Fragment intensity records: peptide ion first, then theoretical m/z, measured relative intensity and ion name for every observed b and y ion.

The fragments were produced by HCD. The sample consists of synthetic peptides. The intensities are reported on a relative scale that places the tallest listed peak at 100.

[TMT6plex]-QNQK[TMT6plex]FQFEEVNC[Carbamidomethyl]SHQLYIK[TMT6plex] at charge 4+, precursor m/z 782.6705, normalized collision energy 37
120.081	6	immonium F
358.229	12	b1
376.276	100	y1
472.272	6	b2
479.298	16	b4++
489.360	71	y2
515.816	12	y6++
552.832	23	b5++
600.330	6	b3
616.861	46	b6++
652.423	100	y3
690.395	28	b7++
696.369	4	y9++
745.705	24	b14+++
745.903	5	y10++
754.917	48	b8++
765.507	92	y4
788.392	54	b15+++
819.438	87	b9++
826.086	13	b16+++
868.972	42	b10++
893.566	38	y5
925.994	44	b11++
1006.009	16	b12++
1049.525	22	b13++

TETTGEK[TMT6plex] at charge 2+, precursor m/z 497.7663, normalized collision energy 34
231.098	69	b2
332.145	8	b3
332.197	3	y4++
376.276	40	y1
505.318	24	y2
562.340	100	y3
663.387	57	y4
764.435	61	y5

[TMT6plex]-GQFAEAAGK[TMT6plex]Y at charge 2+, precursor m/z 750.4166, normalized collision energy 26
287.192	15	b1
415.250	31	b2
539.339	12	y2
562.319	29	b3
596.361	43	y3
633.356	35	b4
659.880	100	b9++
667.398	44	y4
738.435	70	y5
762.398	67	b5
833.435	37	b6
867.477	34	y6
904.473	34	b7
938.514	40	y7
961.494	11	b8
1085.583	31	y8
1213.641	8	y9

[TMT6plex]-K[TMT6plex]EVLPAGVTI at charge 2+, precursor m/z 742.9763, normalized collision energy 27
233.150	14	y2
513.342	4	b5++
548.860	13	b6++
557.329	19	y6
577.371	31	b7++
626.905	100	b8++
670.413	2	y7
677.429	66	b9++
716.471	2	b2
815.539	5	b3
928.623	19	b4
1096.713	2	b6
1153.734	2	b7
1252.803	6	b8

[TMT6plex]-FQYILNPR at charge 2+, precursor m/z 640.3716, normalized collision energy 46
175.119	31	y1
272.172	38	y2
377.239	42	b1
386.215	7	y3
499.299	9	y4
505.297	100	b2
612.383	6	y5
668.361	77	b3
775.446	6	y6
781.445	23	b4
894.529	4	b5
903.505	5	y7

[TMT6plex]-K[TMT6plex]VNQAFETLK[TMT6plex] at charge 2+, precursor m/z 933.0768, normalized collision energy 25
376.276	100	y1
489.360	23	y2
587.428	41	b1
590.407	67	y3
686.497	21	b2
719.450	25	y4
745.443	18	b9++
866.518	29	y5
928.598	24	b4
937.556	22	y6
999.635	25	b5
1065.614	18	y7
1146.703	19	b6
1179.657	31	y8
1275.746	59	b7
1278.725	45	y9
1376.794	15	b8
1489.878	50	b9

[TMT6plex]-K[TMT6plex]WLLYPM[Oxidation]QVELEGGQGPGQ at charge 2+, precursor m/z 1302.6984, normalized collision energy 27
147.076	7	y1
204.098	7	y2
301.151	57	y3
358.172	75	y4
486.231	17	y5
543.252	15	y6
587.428	22	b1
600.274	48	y7
729.316	19	y8
773.507	11	b2
817.481	5	b9++
842.400	17	y9
882.002	13	b10++
886.591	23	b3
938.544	10	b11++
999.676	51	b4
1003.065	17	b12++
1031.576	3	b13++
1060.087	7	b14++
1070.511	4	y11
1124.116	28	b15++
1152.627	21	b16++
1162.739	100	b5
1229.664	6	b18++
1406.827	3	b7
1442.658	17	y14
1534.886	3	b8
1605.721	2	y15
1633.954	4	b9
1762.997	2	b10
1876.081	2	b11

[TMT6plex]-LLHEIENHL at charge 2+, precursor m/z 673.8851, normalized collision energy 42
269.161	51	y2
343.254	75	b1
361.724	91	b4++
383.204	8	y3
418.266	15	b5++
456.338	100	b2
482.787	17	b6++
512.246	4	y4
539.808	5	b7++
593.397	66	b3
625.330	2	y5
722.440	83	b4
835.524	20	b5
891.432	2	y7
964.567	18	b6
1078.609	13	b7

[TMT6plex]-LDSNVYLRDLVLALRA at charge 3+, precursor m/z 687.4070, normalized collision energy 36
246.156	12	y2
343.254	16	b1
359.240	12	y3
430.277	21	y4
458.281	65	b2
513.825	5	y9++
543.361	40	y5
545.313	12	b3
570.367	5	y10++
595.840	21	b8++
642.430	30	y6
651.898	9	y11++
653.354	67	b9++
659.356	70	b4
709.896	30	b10++
755.514	51	y7
758.425	81	b5
759.430	95	b11++
801.970	100	y14++
815.972	81	b12++
851.490	98	b13++
859.483	28	y15++
870.541	40	y8
908.033	40	b14++
921.488	35	b6
1034.572	7	b7

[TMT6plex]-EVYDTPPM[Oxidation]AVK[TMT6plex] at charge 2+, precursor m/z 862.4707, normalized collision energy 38
359.213	64	b1
376.276	48	y1
395.738	2	y5++
444.265	5	y6++
458.281	40	b2
475.344	19	y2
546.381	16	y3
621.345	17	b3
693.417	1	y4
736.371	100	b4
790.469	4	y5
837.419	41	b5
887.522	11	y6
934.472	4	b6
988.570	4	y7
1103.597	2	y8
1266.660	2	y9

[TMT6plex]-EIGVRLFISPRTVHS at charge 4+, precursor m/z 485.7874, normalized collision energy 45
106.050	19	y1
243.109	27	y2
359.213	45	b1
392.748	65	b5++
449.290	21	b6++
472.297	23	b2
499.975	100	b11+++
522.824	57	b7++
527.979	13	y14+++
529.318	63	b3
533.658	31	b12+++
566.680	6	b13+++
579.366	22	b8++
622.882	39	b9++
628.387	18	b4
671.408	12	b10++
696.379	10	y6
783.411	5	y7

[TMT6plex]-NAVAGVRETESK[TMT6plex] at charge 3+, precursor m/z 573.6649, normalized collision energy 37
344.213	40	b1
376.276	40	y1
415.250	50	b2
449.277	40	b7++
463.308	100	y2
513.798	20	b8++
514.319	70	b3
585.356	50	b4
592.350	50	y3
603.338	20	y9++
628.843	30	b10++
642.377	90	b5
652.872	30	y10++
688.391	40	y11++
693.398	60	y4
741.446	30	b6
822.441	50	y5

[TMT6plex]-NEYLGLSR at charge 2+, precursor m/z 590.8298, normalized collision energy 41
175.119	100	y1
262.151	13	y2
273.174	4	y5++
344.213	31	b1
375.235	4	y3
432.257	18	y4
473.256	80	b2
545.341	13	y5
636.319	65	b3
708.404	25	y6
749.403	23	b4
806.425	60	b5
837.446	10	y7
919.509	7	b6

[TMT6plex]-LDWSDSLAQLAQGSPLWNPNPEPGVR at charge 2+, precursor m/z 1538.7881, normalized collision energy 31
175.119	22	y1
343.254	11	b1
428.262	95	y4
458.281	76	b2
644.361	19	b3
654.357	46	y6
731.393	14	b4
846.419	76	b5
865.453	100	y8
933.452	30	b6
979.496	57	y9
980.505	16	y18++
1046.536	38	b7
1117.573	49	b8
1165.575	27	y10
1245.631	43	b9
1358.715	46	b10
1375.712	49	y12
1429.752	30	b11
1462.744	11	y13
1519.765	24	y14
1557.811	16	b12
1647.824	19	y15
1701.865	19	b14
1718.861	16	y16